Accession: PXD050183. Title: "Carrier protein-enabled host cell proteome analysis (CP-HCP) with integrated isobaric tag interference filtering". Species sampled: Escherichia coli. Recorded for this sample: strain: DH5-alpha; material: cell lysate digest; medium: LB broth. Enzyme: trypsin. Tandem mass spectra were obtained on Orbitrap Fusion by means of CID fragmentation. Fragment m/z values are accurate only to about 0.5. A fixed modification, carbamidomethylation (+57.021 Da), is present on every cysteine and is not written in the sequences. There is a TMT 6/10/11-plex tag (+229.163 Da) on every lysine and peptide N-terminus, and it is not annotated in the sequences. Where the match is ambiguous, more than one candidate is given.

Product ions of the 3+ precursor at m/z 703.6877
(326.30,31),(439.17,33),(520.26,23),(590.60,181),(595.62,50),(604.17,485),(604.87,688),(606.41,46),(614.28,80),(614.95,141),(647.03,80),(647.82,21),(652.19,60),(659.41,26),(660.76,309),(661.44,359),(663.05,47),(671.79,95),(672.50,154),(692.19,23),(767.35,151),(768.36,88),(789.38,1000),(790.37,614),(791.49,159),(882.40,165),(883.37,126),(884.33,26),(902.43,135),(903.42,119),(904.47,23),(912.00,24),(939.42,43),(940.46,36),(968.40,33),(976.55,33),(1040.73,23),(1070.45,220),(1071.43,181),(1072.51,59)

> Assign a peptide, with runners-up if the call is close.
QFFDDGMHLPSPYGIR - very strong

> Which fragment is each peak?
ion	m/z
y(9)^2	520.26
b(8)^2	604.17
y(11)^2	614.28
b(9)^2	660.76
y(12)^2	671.79
y(6)	692.19
b(4)	767.35
b(4)+i	768.36
y(7)	789.38
y(7)+i	790.37
b(5)	882.40
y(8)	902.43
b(6)	939.42
b(15)^2	968.40
b(7)	1070.45
b(7)+i	1071.43

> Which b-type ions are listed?
b4, b5, b6, b7, b8, b9 and b15.

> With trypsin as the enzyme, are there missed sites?
None present.

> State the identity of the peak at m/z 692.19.
The peak at m/z 692.19 is the ion y(6), which here means the last 6 residues (SPYGIR), charge 1+.

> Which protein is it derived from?
Aerobic glycerol-3-phosphate dehydrogenase (glpD, P13035), residues 212 to 227.